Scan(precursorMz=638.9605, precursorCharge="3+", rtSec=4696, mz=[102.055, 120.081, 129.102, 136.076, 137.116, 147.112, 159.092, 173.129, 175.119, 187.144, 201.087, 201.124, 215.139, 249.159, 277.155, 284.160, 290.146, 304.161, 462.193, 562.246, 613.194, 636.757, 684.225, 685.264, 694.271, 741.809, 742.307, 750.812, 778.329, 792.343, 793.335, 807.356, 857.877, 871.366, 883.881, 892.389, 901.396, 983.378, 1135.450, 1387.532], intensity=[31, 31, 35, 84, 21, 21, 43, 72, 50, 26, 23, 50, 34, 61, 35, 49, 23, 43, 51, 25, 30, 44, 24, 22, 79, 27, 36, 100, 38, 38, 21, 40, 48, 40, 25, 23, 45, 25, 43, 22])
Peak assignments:
m/z 175.119: y1
m/z 304.161: y2
m/z 562.246: y4
m/z 792.343: y6
m/z 1135.450: y9
m/z 636.757: y10++
m/z 1387.532: y11
m/z 694.271: y11++
m/z 750.812: y12++
m/z 807.356: y13++
m/z 857.877: y14++
m/z 901.396: y15++
m/z 201.124: b2
m/z 685.264: y11-H2O++
m/z 741.809: y12-H2O++
m/z 742.307: y12-NH3++
m/z 892.389: y15-H2O++
m/z 284.160: b3-H2O
m/z 173.129: a2
m/z 187.144: int(TL-CO)
m/z 215.139: int(TL)
m/z 102.055: immonium E
Top hit: LSTLLN[Deamidated]HNNDTEEEER
Match confidence: 0.99
Next best: n/a
Modified residues: deamidation on N6
Molecular formula: C77H123N23O34
Precursor mass error: -0.3 ppm
Backbone bonds with an ion: 11 of 15
Source protein: Nipped-B-like protein (NIPBL, Q6KC79)
Stretches of unproven order: N8-D10, T11-E12

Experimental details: The biological material was derived from Homo sapiens. The sample: material: FFPE prostate tissue; extract: whole cell protein extract; method: super-SILAC spike-in, SAX fractionation, Q Exactive. For digestion, trypsin was used. Fragment ions were generated by HCD.